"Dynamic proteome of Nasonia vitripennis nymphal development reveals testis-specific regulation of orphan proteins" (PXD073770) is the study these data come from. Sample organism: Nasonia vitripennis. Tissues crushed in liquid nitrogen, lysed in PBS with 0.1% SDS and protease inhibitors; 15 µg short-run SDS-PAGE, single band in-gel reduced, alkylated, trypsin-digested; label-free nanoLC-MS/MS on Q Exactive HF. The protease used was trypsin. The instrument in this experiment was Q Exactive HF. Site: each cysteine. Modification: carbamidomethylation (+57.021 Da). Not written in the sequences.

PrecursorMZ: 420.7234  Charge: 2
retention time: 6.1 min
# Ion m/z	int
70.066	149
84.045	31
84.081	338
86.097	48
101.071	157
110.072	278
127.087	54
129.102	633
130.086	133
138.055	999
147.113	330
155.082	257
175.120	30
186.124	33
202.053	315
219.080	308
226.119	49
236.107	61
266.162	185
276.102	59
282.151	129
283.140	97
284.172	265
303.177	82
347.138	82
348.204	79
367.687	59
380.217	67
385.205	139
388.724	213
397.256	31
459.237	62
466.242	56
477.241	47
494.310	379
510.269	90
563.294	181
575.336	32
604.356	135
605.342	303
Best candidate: AM[Oxidation]QPIHK
Match confidence: confident
Alternative assignments: none in contention
Modified residues: oxidation on M2 | Molecular formula: C36H61N11O10S | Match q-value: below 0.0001 | From protein: Apolipophorins (100120378, A0A7M7G5E8) | Taxon: Nasonia vitripennis | Residues whose order the peaks leave open: none
Assignments: imm(P) = 70.066, imm(Q-NH3) = 84.045, imm(K-NH3) = 84.081, imm(L/I) = 86.097, imm(Q) = 101.071, imm(H) = 110.072, y1-H2O = 129.102, y1-NH3 = 130.086, y1 = 147.113, b2-CH4SO = 155.082, b2 = 219.080, y2-H2O = 266.162, b3-CH4SO = 283.140, y2 = 284.172, y5-NH3 2+ = 303.177, b3 = 347.138, internal-PIH = 348.204, y6 2+ = 385.205, p-CH4SO 2+ = 388.724, y3 = 397.256, y4 = 494.310, y5-NH3 = 605.342